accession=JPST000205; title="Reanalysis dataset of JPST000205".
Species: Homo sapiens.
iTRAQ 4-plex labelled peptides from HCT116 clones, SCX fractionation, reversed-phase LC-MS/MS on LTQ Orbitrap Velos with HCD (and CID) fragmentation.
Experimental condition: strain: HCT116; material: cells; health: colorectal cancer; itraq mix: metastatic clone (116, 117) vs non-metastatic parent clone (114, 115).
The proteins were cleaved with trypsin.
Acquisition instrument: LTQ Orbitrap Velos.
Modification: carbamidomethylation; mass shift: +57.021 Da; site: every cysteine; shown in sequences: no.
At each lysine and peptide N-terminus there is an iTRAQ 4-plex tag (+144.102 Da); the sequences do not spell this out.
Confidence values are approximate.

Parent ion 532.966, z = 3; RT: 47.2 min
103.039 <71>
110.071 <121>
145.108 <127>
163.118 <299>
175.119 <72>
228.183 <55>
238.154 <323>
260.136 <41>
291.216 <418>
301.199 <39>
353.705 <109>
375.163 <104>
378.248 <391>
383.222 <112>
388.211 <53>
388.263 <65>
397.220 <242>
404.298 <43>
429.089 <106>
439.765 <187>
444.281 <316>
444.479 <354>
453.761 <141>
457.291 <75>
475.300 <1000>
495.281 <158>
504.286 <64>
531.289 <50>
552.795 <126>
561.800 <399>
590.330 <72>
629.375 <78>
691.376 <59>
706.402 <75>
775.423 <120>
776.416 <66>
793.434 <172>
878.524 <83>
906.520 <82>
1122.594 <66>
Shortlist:
* IRYESLTDPSK [99%]
Molecular formula: C65[13C]6H117N17[15N]2O22
Monoisotopic mass: 1595.8763 Da
Explained intensity: 68%
Bond coverage: 7 of 10
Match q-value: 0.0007
Neutral mass: 1595.876 Da
Ion assignments: 145.108 cleaved tag | 238.154 y3²⁺ | 291.216 y1 | 353.705 b4²⁺ | 378.248 y2 | 388.211 b5-H2O²⁺ | 397.220 b5²⁺ | 453.761 b6²⁺ | 457.291 y3-H2O | 475.300 y3 | 495.281 b7-H2O²⁺ | 504.286 b7²⁺ | 552.795 b8-H2O²⁺ | 561.800 b8²⁺ | 590.330 y4 | 691.376 y5 | 706.402 b4 | 775.423 b5-H2O | 776.416 b5-H2O iso1 | 793.434 b5 | 878.524 a6 | 906.520 b6 | 1122.594 b8